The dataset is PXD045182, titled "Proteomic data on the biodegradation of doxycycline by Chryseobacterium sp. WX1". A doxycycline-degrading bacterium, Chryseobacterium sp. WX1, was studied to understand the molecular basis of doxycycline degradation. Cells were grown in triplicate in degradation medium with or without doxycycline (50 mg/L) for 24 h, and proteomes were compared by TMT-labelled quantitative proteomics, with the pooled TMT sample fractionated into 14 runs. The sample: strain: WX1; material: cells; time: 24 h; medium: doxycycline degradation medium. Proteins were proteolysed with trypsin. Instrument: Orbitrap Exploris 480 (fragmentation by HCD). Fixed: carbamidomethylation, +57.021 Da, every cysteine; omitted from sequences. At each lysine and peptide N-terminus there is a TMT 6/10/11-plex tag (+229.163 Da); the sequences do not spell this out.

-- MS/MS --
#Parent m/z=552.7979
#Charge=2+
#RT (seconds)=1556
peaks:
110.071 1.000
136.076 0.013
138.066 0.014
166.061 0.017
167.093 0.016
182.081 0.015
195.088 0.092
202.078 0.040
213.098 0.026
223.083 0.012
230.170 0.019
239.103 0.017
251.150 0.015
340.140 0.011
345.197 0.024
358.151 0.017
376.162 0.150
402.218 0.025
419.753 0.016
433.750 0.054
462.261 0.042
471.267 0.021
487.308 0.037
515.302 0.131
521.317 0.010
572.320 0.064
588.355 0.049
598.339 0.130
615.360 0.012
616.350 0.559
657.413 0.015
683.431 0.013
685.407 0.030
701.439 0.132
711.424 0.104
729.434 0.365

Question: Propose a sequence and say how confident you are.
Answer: DGLTIHGY - high

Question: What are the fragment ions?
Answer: 110.071 [imm(H)] | 136.076 [imm(Y)] | 167.093 [internal-HG-28] | 182.081 [y1] | 195.088 [internal-HG] | 230.170 [cleaved tag] | 239.103 [y2] | 251.150 [internal-IH] | 345.197 [b1] | 358.151 [y3-18] | 376.162 [y3] | 402.218 [b2] | 433.750 [b6^2] | 462.261 [b7^2] | 487.308 [a3] | 515.302 [b3] | 588.355 [a4] | 598.339 [b4-18] | 616.350 [b4] | 701.439 [a5] | 711.424 [b5-18] | 729.434 [b5]

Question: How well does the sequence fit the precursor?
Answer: Calculated m/z 552.7980 implies an error of -0.2 ppm.

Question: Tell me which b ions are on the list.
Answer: b1, b2, b3, b4, b5, b6 and b7.